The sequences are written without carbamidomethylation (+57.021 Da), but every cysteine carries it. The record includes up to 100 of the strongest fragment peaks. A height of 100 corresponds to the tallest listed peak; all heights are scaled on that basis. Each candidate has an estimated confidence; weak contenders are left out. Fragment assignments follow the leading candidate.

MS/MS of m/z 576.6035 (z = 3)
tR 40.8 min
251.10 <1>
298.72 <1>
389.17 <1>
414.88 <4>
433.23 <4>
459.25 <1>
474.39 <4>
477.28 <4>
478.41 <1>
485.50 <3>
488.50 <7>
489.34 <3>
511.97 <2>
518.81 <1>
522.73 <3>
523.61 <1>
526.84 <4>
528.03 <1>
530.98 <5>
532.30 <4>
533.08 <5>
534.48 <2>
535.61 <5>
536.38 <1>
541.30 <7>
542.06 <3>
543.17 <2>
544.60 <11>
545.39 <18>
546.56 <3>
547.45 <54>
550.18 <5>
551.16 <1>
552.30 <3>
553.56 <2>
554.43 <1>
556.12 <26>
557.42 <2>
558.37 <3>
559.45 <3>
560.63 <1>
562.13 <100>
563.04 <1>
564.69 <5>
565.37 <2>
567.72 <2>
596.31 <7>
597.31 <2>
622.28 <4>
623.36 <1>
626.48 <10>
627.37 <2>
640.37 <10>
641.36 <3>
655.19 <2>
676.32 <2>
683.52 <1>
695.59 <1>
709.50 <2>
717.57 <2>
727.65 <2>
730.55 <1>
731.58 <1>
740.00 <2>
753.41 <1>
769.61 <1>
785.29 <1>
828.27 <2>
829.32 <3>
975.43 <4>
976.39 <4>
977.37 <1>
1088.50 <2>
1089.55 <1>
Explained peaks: no ion series assigned
Best match: not identified

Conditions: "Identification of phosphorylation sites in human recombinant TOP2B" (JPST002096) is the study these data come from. The analysed material came from Homo sapiens. Conditions of this sample: strain: HEK293 (protein source); material: recombinant deubiquitinated TOP2B protein, gel band; method: nano C18 LC-MS/MS, LTQ-Orbitrap Velos Pro, CID top-10. The digesting enzyme was trypsin. Ions fragmented via CID. The fragment scans are low resolution (about ±0.5 m/z).